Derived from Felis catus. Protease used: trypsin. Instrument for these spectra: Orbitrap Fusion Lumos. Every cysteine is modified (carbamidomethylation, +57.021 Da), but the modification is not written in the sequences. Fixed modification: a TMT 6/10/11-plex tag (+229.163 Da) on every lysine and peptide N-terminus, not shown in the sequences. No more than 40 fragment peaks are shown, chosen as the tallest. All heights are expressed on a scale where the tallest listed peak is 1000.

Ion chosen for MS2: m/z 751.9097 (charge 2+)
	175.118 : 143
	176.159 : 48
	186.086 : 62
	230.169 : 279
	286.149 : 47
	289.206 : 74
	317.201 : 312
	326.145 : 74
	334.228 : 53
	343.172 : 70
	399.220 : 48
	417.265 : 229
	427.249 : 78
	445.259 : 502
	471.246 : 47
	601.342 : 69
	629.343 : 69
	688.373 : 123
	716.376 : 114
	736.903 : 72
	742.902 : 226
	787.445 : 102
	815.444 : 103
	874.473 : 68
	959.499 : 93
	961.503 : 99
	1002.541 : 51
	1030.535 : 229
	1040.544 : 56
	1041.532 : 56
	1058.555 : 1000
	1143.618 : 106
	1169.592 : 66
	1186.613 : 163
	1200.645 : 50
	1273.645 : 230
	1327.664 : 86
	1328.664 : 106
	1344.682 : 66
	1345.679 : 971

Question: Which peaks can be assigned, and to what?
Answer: 175.118 (y1), 787.445 (y5), 1186.613 (y9), 317.201 (b1), 445.259 (b2), 716.376 (b5), 1058.555 (b7), 1169.592 (y9-NH3), 427.249 (b2-H2O), 1040.544 (b7-H2O), 1041.532 (b7-NH3), 289.206 (a1), 417.265 (a2), 688.373 (a5), 742.902 (precursor-H2O++), 230.169 (tag ion)

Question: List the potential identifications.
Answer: SQSSPWRNRR, probability 0.99

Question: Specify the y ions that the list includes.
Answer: y1, y5 and y9.

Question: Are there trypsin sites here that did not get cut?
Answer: Total missed: 2 (after R7 and R9).

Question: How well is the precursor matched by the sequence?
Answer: The calculated m/z is 751.9105, so the error is -1.1 ppm.

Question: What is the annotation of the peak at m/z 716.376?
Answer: At m/z 716.376: b5, corresponding to the first 5 residues (SQSSP), charge 1+.